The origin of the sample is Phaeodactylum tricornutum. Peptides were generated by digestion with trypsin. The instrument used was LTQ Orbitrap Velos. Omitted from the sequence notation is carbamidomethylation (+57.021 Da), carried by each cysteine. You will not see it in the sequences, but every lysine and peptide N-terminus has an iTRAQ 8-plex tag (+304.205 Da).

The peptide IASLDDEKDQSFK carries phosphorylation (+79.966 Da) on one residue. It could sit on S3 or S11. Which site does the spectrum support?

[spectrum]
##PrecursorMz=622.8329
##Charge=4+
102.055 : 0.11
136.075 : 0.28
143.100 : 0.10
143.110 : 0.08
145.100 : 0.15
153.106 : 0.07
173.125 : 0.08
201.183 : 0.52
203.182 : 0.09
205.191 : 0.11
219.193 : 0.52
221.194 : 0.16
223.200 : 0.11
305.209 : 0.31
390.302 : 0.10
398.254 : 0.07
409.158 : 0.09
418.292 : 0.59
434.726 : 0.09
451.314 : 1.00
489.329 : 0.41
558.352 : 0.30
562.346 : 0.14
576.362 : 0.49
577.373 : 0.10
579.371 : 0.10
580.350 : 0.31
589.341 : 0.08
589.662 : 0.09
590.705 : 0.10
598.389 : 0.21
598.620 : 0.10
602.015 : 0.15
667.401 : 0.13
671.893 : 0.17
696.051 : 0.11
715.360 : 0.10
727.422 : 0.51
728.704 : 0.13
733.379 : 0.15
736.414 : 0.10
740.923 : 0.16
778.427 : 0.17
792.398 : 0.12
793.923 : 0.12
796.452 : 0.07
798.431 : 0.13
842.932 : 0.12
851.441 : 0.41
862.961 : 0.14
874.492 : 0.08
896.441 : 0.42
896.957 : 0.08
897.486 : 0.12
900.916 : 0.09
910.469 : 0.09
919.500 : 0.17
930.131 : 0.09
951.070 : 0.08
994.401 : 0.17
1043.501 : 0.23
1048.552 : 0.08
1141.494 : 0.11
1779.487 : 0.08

b3 at 576.362, b8²⁺ at 740.923 and b6 at 919.500 will fit S11 but will not fit S3. The answer is S11, corresponding to IASLDDEKDQS[Phospho]FK.

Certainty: 99%
Labelled peaks: 102.055 [immonium E] | 305.209 [whole tag] | 390.302 [a1] | 418.292 [b1] | 451.314 [y1] | 489.329 [b2] | 558.352 [b3-H2O] | 576.362 [b3] | 598.389 [y2] | 667.401 [y3-H3PO4] | 671.893 [y6-H3PO4²⁺] | 736.414 [y7-H3PO4²⁺] | 740.923 [b8²⁺] | 792.398 [DDEK internal] | 793.923 [y8-H3PO4²⁺] | 798.431 [b9²⁺] | 842.932 [y8²⁺] | 851.441 [y9-H3PO4²⁺] | 919.500 [b6] | 1048.552 [b7]